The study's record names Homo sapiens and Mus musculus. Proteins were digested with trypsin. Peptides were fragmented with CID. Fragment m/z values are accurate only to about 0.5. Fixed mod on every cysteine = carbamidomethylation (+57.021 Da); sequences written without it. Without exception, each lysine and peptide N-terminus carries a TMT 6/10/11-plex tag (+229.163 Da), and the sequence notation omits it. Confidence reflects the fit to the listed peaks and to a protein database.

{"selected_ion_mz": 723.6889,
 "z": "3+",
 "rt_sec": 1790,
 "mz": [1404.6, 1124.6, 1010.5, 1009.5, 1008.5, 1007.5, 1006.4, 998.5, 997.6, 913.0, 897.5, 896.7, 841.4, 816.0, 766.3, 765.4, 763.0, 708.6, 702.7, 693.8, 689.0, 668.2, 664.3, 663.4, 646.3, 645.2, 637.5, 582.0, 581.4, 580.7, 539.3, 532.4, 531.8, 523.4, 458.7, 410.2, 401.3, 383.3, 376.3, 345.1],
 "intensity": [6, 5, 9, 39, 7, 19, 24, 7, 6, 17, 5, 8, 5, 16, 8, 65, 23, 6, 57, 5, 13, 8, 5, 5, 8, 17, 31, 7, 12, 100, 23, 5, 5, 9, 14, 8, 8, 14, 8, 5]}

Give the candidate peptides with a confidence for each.
1. DGQDRDEDLMPEYK, 0.99

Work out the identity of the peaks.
[(376.3, "y1"), (539.3, "y2"), (668.2, "y3"), (765.4, "y4"), (383.3, "y4 2+"), (896.7, "y5"), (1009.5, "y6"), (1124.6, "y7"), (763.0, "y10 2+"), (913.0, "y13 2+"), (345.1, "b1"), (645.2, "b4"), (401.3, "b5 2+"), (458.7, "b6 2+"), (523.4, "b7 2+"), (580.7, "b8 2+"), (637.5, "b9 2+"), (1404.6, "b10"), (702.7, "b10 2+"), (816.0, "b12 2+"), (693.8, "b10-H2O 2+"), (646.3, "b4 iso1"), (766.3, "y4 iso1"), (1010.5, "y6 iso1")]

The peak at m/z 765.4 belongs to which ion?
The ion at m/z 765.4 is y4, corresponding to the last 4 residues (PEYK), charge 1+.

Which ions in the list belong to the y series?
y1, y2, y3, y4, y5, y6, y7, y10 and y13.